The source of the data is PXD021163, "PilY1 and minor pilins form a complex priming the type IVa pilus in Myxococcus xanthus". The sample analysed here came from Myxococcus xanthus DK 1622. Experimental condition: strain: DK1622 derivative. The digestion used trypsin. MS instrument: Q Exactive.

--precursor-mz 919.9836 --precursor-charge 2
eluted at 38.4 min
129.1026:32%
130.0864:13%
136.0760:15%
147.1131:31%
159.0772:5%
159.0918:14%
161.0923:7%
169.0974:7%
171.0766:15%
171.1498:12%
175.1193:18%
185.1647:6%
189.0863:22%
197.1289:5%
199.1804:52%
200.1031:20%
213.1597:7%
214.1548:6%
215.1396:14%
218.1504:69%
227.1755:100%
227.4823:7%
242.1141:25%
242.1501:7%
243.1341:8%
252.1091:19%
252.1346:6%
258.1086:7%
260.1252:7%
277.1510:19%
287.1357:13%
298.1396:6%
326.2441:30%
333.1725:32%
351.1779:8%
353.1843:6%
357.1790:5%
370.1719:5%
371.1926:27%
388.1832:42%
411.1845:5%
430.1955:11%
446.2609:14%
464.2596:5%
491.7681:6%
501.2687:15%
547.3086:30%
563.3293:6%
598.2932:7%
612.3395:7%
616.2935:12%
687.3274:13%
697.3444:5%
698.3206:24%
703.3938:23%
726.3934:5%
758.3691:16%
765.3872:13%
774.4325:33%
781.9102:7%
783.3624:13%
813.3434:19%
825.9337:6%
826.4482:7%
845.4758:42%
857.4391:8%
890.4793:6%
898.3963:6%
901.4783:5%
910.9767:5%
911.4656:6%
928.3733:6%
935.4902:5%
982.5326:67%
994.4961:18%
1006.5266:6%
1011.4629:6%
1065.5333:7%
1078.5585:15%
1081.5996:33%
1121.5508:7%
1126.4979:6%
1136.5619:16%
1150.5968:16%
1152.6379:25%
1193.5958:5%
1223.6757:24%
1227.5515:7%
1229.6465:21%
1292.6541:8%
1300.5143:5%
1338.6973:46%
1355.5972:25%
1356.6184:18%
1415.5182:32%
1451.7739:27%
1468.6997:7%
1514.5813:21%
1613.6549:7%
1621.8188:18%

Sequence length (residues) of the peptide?
Length: 19 residues.

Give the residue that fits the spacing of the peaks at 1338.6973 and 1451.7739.
gap=113.0766; residue=leucine or isoleucine (L/I); residue mass=113.0841

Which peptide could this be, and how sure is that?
{"TSAQLDAAVHAAGVTLDAK": "99%"}

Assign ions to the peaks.
129.1026 (y1-H2O), 130.0864 (y1-NH3), 147.1131 (y1), 159.0772 (SA internal), 161.0923 (a2), 171.0766 (b2-H2O), 189.0863 (b2), 197.1289 (TL-H2O internal), 200.1031 (AQ internal), 214.1548 (QL-CO internal), 215.1396 (TL internal), 218.1504 (y2), 242.1141 (b3-H2O), 242.1501 (QL internal), 258.1086 (DAA internal), 260.1252 (b3), 287.1357 (SAQ internal), 333.1725 (y3), 357.1790 (QLD internal), 370.1719 (b4-H2O), 371.1926 (LDAA internal), 388.1832 (b4), 446.2609 (y4), 491.7681 (y10++), 501.2687 (b5), 547.3086 (y5), 598.2932 (b6-H2O), 612.3395 (y13++), 616.2935 (b6), 687.3274 (b7), 697.3444 (b15++), 703.3938 (y7), 726.3934 (y15++), 758.3691 (b8), 774.4325 (y8), 781.9102 (y16-NH3++), 825.9337 (y17++), 845.4758 (y9), 857.4391 (b9), 910.9767 (prec-H2O++), 911.4656 (prec-NH3++), 982.5326 (y10), 994.4961 (b10), 1065.5333 (b11), 1081.5996 (y11), 1136.5619 (b12), 1152.6379 (y12), 1193.5958 (b13), 1223.6757 (y13), 1292.6541 (b14), 1338.6973 (y14), 1451.7739 (y15), 1621.8188 (b17)
Probable second peptide in the scan: HNVLVVASASPTLTHPSQLTAQELSR, 3+, precursor 919.49. Ions: 175.1193 (y1), 252.1091 (b2), 351.1779 (b3), 464.2596 (b4), 563.3293 (b5), 1229.6465 (y11)